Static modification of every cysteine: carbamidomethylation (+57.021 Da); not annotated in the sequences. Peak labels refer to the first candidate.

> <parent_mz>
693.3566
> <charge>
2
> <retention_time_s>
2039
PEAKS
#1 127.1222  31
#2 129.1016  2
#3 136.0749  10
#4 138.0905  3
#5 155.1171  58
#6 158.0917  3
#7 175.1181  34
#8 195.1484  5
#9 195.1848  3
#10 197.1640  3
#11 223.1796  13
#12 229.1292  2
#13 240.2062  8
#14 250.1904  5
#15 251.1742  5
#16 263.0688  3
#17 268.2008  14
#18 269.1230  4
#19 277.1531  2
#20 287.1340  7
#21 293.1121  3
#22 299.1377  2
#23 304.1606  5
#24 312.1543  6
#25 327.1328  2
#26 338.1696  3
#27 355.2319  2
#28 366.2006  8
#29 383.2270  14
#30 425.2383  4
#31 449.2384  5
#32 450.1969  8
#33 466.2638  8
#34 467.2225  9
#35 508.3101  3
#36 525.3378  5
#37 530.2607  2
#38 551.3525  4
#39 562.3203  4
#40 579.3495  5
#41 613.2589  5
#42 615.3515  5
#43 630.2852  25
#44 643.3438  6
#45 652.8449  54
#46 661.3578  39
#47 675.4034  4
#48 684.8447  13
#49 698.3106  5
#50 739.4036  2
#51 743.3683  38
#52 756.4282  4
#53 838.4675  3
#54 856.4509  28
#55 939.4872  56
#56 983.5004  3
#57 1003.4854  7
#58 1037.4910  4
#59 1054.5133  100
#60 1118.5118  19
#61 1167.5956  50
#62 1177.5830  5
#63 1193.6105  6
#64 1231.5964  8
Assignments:
* 175.12 = y1 +R
* 304.16 = y2 +E
* 467.22 = y3 +Y
* 630.29 = y4 +Y
* 743.37 = y5 +I
* 856.45 = y6 +I
* 1003.49 = y7 +M[Oxidation]
* 1118.51 = y8 +D
* 1231.60 = y9 +L
* 155.12 = b1 +[Delta:H(2)C(2)]-K
* 268.20 = b2 +L
* 383.23 = b3 +D
* 530.26 = b4 +M[Oxidation]
* 643.34 = b5 +I
* 756.43 = b6 +I
* 158.09 = y1-NH3
* 287.13 = y2-NH3
* 450.20 = y3-NH3
* 613.26 = y4-NH3
* 939.49 = y7-CH4SO
* 1054.51 = y8-CH4SO
* 1167.60 = y9-CH4SO
* 250.19 = b2-H2O
* 251.17 = b2-NH3
* 366.20 = b3-NH3
* 466.26 = b4-CH4SO
* 579.35 = b5-CH4SO
* 739.40 = b6-NH3
* 127.12 = a1
* 240.21 = a2
* 355.23 = a3
* 615.35 = a5
* 661.36 = p-CH4SO(2+)
* 684.84 = p-NH3(2+)
* 263.07 = internal DM[Oxidation]
* 277.15 = internal IY
* 293.11 = internal YE
* 299.14 = internal YY-CO
* 327.13 = internal YY
* 136.07 = immonium Y
Match: [Delta:H(2)C(2)]-KLDM[Oxidation]IIYYER
Assignment confidence: 90%
Monoisotopic mass: 1384.7061 Da; Error: -5.4 ppm; Share of listed intensity explained: 81%; Backbone bonds with an ion: 9 of 9; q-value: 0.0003; Organism: Flavobacterium johnsoniae; Precursor neutral mass: 1384.699 Da; Order taken from the database: none

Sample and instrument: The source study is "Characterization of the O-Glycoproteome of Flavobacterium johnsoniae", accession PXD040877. Derived from Flavobacterium johnsoniae UW101. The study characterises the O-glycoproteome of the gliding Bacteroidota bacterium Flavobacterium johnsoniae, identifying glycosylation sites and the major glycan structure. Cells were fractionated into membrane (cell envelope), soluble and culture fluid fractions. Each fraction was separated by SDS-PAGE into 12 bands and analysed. The sample: strain: UW101; material: soluble fraction; extract: SDS-PAGE gel bands, trypsin digest. Proteolysis was carried out with trypsin. MS instrument: Orbitrap Fusion Lumos.